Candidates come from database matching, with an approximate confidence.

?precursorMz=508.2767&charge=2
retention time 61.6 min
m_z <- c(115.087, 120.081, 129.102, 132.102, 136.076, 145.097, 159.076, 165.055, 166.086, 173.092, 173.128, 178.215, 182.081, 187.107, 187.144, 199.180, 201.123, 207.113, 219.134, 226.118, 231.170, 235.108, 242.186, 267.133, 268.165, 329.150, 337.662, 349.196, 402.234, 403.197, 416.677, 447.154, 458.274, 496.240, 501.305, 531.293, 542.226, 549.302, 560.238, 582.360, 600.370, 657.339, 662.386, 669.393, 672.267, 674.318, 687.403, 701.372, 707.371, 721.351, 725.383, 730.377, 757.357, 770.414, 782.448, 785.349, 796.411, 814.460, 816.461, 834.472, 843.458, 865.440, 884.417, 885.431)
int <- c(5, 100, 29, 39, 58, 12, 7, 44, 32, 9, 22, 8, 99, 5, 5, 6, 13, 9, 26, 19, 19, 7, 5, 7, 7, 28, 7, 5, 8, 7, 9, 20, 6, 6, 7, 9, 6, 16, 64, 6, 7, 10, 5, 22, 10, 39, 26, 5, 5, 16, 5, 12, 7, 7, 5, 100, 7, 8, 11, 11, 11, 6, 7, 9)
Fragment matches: 120.08 -> imm. F, 136.08 -> imm. Y, 145.10 -> a2, 173.09 -> b2, 182.08 -> y1, 268.17 -> b3-H2O, 329.15 -> y2, 402.23 -> internal-KSVS, 501.31 -> b5, 582.36 -> b6-H2O, 600.37 -> b6, 669.39 -> b7-H2O, 687.40 -> b7, 730.38 -> y6, 816.46 -> b8-H2O, 834.47 -> b8, 843.46 -> y7
Best match: ATIKSVSFY
Confidence: 99%
Modified residues: none
Molecular formula: C48H74N10O14
Monoisotopic mass: 1014.5386 Da
Precursor mass error: +0.2 ppm
Intensity explained: 38%
Bonds covered: 6 of 8
Organism: Homo sapiens

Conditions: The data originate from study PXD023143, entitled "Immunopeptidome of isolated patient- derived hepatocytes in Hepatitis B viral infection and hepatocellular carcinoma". The biological material was derived from Homo sapiens. Experimental condition: extract: HLA-I bound peptides (immunoprecipitation). Prep note: protease digestion skipped. Precursors were fragmented using HCD; instrument: Orbitrap Fusion Lumos.